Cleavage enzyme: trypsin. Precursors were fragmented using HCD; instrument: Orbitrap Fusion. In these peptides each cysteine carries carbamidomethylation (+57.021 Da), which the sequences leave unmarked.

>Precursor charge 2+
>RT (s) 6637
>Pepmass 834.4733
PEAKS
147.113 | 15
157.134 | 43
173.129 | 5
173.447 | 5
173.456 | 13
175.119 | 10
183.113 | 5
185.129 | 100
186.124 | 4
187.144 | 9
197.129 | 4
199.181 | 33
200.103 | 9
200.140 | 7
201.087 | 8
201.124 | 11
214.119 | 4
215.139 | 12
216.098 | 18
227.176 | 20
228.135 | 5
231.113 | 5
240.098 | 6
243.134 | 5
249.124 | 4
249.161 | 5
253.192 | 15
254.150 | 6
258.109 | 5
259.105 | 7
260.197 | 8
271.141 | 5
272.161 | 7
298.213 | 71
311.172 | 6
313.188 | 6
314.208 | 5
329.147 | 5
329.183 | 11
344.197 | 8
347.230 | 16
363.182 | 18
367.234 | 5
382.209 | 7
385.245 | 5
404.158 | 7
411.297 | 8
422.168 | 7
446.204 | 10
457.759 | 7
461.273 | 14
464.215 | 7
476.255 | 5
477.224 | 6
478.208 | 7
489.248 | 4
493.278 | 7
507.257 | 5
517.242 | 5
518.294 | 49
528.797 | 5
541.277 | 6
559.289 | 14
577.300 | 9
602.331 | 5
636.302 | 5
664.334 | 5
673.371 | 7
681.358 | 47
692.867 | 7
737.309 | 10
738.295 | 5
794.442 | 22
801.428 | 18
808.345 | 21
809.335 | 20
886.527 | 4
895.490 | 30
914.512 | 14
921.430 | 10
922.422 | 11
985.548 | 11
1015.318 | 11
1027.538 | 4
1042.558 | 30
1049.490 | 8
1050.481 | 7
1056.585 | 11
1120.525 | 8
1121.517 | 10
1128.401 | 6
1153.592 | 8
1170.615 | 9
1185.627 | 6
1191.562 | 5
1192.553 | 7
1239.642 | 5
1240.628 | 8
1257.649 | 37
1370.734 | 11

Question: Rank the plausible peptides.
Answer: ALIISQFTLYGNSIK, probability 0.99

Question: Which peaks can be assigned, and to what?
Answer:
  147.113 y(1)
  157.134 a(2)
  173.129 int(IS-CO)
  183.113 int(IS-H2O)
  185.129 b(2)
  187.144 int(TL-CO)
  197.129 int(TL-H2O)
  199.181 int(LI-CO)
  201.124 int(IS)
  215.139 int(TL)
  216.098 int(SQ)
  227.176 int(LI)
  231.113 int(FT-H2O)
  249.124 int(FT)
  259.105 int(GNS)
  260.197 y(2)
  298.213 b(3)
  311.172 int(ISQ-H2O)
  314.208 int(IIS)
  329.183 int(ISQ)
  347.230 y(3)
  411.297 b(4)
  422.168 int(YGNS)
  461.273 y(4)
  464.215 int(SQFT)
  476.255 int(ISQF)
  518.294 y(5)
  577.300 y(10)-NH3++
  664.334 y(6)-NH3
  681.358 y(6)
  794.442 y(7)
  895.490 y(8)
  1042.558 y(9)
  1153.592 y(10)-NH3
  1170.615 y(10)
  1239.642 y(11)-H2O
  1240.628 y(11)-NH3
  1257.649 y(11)
  1370.734 y(12)